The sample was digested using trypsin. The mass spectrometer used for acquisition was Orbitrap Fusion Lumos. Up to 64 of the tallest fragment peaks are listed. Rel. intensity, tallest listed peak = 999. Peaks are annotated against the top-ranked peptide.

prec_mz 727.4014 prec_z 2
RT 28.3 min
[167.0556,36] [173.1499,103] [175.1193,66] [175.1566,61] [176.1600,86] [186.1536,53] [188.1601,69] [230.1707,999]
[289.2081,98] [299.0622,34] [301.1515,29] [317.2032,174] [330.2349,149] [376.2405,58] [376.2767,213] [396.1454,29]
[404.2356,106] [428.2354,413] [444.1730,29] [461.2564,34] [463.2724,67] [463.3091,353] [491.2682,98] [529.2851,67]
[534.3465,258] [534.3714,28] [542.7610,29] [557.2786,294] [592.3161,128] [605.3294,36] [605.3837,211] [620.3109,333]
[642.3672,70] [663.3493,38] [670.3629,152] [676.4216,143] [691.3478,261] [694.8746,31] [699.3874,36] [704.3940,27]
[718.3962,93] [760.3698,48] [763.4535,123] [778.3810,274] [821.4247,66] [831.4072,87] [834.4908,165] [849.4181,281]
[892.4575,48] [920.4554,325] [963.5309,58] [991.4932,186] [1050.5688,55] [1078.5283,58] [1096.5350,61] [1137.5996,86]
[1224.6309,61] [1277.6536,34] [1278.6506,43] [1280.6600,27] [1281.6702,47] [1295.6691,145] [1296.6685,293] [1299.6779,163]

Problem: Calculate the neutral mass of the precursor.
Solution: The calculation (m/z − 1.00728) × 2 returns 1452.788 Da.

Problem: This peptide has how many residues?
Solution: 11 residues.

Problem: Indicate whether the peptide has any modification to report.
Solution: Yes: a TMT 6/10/11-plex tag on the N-terminus and a TMT 6/10/11-plex tag on K11.

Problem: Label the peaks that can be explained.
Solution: 230.1707 = intact tag, 289.2081 = a1, 301.1515 = int. ASAA, 317.2032 = b1, 376.2405 = a2, 376.2767 = y1, 404.2356 = b2, 463.2724 = a3, 463.3091 = y2, 491.2682 = b3, 534.3465 = y3, 592.3161 = a4, 605.3837 = y4, 620.3109 = b4, 663.3493 = a5, 676.4216 = y5, 691.3478 = b5, 718.3962 = prec-H2O 2+, 760.3698 = b6-H2O, 763.4535 = y6, 778.3810 = b6, 821.4247 = a7, 831.4072 = b7-H2O, 834.4908 = y7, 849.4181 = b7, 892.4575 = a8, 920.4554 = b8, 963.5309 = y8, 991.4932 = b9, 1050.5688 = y9, 1078.5283 = b10, 1137.5996 = y10

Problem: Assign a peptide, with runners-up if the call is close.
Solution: (tmt)-SSSEASAAASK(tmt) (prob. 99%)

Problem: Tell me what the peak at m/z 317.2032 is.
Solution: At m/z 317.2032 the ion is b1, which denotes the first residue (S), charge 1+.